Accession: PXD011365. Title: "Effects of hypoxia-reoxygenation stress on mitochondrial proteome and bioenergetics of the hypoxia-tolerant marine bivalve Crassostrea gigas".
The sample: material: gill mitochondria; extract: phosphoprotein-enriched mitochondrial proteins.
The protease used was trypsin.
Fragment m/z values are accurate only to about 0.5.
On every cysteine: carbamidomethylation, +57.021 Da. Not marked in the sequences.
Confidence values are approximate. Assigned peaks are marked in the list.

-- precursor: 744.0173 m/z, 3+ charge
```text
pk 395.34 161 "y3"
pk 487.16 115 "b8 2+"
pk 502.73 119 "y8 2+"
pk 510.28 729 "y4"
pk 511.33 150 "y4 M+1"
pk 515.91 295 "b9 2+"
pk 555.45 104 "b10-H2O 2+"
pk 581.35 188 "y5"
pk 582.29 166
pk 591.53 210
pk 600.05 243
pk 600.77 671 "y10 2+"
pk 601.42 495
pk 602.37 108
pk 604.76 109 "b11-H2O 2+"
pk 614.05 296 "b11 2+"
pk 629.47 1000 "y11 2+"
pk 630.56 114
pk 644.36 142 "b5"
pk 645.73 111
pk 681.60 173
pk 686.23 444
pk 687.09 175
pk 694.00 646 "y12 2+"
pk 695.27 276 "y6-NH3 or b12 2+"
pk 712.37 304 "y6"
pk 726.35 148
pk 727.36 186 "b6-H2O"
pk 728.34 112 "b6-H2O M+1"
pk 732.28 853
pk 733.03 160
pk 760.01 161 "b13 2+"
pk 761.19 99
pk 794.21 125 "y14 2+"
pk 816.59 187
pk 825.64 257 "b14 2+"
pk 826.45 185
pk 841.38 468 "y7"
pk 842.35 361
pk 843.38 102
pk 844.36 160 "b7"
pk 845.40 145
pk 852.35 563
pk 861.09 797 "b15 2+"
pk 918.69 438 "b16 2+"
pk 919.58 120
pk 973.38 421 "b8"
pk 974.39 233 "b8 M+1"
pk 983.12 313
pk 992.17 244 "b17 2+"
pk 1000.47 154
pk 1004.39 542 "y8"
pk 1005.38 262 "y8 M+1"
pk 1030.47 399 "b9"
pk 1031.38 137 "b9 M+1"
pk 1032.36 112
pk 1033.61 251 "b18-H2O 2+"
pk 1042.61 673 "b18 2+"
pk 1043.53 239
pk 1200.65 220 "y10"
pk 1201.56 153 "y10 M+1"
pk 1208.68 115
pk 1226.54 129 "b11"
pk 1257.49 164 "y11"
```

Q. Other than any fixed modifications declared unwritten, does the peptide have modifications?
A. No, nothing to report.

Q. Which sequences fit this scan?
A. EHTIYTVEGPVYEMADFTK, very high

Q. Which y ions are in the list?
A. y3, y4, y5, y6, y7, y8, y10, y11, y12 and y14.

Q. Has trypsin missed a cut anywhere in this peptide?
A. There are none.